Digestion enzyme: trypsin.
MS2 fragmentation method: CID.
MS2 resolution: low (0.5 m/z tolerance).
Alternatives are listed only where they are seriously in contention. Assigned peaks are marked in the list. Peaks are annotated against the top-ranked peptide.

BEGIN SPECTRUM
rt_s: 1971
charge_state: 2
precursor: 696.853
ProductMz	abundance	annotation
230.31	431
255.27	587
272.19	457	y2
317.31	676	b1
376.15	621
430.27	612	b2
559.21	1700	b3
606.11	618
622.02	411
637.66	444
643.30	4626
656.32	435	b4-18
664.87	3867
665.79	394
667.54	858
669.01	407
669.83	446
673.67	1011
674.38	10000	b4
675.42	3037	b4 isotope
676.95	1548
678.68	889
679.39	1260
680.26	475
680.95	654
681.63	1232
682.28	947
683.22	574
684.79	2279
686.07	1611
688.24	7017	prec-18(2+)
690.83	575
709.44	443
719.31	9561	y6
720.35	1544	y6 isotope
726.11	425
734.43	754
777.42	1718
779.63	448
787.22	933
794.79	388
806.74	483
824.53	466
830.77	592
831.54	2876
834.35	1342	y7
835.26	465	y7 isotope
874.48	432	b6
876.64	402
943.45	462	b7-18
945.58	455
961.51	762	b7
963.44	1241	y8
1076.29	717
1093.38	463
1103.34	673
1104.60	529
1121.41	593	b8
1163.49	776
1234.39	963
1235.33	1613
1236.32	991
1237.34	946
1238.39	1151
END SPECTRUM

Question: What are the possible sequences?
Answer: [TMT6plex]-SLEDLSSC[Carbamidomethyl]PR
Certainty: 99%
Competing matches: none close

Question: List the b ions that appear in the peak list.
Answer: b1, b2, b3, b4, b6, b7 and b8.

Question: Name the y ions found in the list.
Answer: y2, y6, y7 and y8.

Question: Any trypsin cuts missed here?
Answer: Zero.

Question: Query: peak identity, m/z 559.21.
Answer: Peak m/z 559.21 -> b3: the first 3 residues (SLE), charge 1+.